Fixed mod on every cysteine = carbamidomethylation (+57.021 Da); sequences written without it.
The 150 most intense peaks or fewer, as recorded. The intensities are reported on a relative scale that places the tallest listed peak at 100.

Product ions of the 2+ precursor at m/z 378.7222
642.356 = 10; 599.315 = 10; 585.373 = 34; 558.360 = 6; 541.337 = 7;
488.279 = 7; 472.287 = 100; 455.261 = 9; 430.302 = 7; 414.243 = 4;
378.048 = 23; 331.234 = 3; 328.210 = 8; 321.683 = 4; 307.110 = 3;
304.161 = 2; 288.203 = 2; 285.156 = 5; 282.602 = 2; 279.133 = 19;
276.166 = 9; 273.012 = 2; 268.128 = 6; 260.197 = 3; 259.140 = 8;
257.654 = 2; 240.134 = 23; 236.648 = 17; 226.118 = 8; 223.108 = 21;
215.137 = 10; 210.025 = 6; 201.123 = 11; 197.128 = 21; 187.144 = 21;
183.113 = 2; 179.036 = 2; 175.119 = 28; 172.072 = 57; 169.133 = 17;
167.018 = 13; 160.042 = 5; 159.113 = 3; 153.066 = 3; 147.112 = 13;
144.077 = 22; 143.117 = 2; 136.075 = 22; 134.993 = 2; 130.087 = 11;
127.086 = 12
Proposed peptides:
- NGLPVTR	0.90
Elemental formula: C32H57N11O10
Theoretical neutral mass: 755.4290 Da
Mass error: +1.1 ppm
Source protein: Protein piccolo (PCLO, Q9Y6V0)
Location: 2471-2477
Organism: Homo sapiens
Precursor neutral mass: 755.430 Da
Peptide ends: one end was not made by the enzyme
Residues the ladder does not order: N1-G2, P4-V5
Annotated peaks:
175.119	y1 +R
276.166	y2 +T
472.287	y4 +PV
236.648	y4 2+
585.373	y5 +L
172.072	b2 +NG
285.156	b3 +L
259.140	y2-NH3
455.261	y4-NH3
268.128	b3-NH3
144.077	a2
169.133	int. PV-CO
183.113	int. VT-H2O
197.128	int. PV
201.123	int. VT

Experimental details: Organism: Homo sapiens. Protease: trypsin. These spectra were measured on Q Exactive.